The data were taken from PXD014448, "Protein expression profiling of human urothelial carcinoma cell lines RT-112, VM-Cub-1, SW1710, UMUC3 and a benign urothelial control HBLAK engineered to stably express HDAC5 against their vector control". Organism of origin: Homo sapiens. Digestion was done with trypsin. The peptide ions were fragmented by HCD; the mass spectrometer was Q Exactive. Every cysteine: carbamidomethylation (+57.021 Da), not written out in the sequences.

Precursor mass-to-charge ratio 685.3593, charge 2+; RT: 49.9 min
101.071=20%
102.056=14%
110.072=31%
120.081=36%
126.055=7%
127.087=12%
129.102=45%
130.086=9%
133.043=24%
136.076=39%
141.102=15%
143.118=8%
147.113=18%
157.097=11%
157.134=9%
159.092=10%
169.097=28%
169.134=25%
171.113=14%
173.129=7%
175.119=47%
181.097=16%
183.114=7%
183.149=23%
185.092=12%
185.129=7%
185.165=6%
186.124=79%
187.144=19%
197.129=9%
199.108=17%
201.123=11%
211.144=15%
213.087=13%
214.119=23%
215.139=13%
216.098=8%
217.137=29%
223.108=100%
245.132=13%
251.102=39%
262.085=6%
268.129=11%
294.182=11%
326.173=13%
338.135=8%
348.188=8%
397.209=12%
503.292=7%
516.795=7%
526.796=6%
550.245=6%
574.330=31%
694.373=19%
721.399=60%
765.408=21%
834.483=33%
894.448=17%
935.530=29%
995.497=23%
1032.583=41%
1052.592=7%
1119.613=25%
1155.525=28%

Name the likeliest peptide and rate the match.
- SYSPTLFAQTVR | 0.99

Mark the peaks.
175.119 y1
503.292 y4
574.330 y5
721.399 y6
834.483 y7
935.530 y8
1032.583 y9
516.795 y9++
1119.613 y10
251.102 b2
338.135 b3
223.108 a2
101.071 immonium Q
120.081 immonium F
136.076 immonium Y
Probable co-eluting peptide: NVCTEAGMFAIR (2+), giving b2 214.119, y6 694.373, y7 765.408, y8 894.448, y9 995.497, y10 1155.525